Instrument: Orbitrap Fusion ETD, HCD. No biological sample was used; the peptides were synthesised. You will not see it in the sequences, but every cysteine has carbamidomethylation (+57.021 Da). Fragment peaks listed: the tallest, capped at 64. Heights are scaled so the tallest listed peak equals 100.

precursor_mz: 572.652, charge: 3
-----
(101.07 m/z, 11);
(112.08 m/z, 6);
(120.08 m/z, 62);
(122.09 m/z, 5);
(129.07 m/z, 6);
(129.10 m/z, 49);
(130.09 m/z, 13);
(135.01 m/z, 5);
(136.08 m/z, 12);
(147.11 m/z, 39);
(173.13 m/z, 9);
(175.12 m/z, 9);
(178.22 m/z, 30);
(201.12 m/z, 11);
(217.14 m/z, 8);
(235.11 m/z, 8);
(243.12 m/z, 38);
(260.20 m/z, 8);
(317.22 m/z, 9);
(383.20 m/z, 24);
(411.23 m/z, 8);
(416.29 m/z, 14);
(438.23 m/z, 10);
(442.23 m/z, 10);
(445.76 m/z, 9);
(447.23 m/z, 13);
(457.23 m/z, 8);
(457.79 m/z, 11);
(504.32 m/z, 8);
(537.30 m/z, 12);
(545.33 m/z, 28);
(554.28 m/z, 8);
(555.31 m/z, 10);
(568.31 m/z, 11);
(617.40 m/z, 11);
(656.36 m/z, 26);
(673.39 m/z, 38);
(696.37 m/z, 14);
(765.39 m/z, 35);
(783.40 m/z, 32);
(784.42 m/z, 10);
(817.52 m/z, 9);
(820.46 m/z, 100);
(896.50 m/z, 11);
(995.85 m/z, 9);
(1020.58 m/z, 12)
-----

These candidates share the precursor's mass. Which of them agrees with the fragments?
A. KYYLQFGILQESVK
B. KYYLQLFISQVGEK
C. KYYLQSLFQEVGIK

Choose C, KYYLQSLFQEVGIK.

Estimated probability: 99%
Fragment ions:
147.11  y1 +K
260.20  y2 +I
317.22  y3 +G
416.29  y4 +V
545.33  y5 +E
673.39  y6 +Q
820.46  y7 +F
1020.58  y9 +SL
568.31  b4
696.37  b5 +Q
783.40  b6 +S
896.50  b7 +L
129.10  y1-H2O
130.09  y1-NH3
122.09  y2-NH3++
656.36  y6-NH3
765.39  b6-H2O
383.20  b6-H2O++
173.13  SL-CO internal
201.12  SL internal
101.07  Q immonium
120.08  F immonium
136.08  Y immonium
784.42  b6 isotope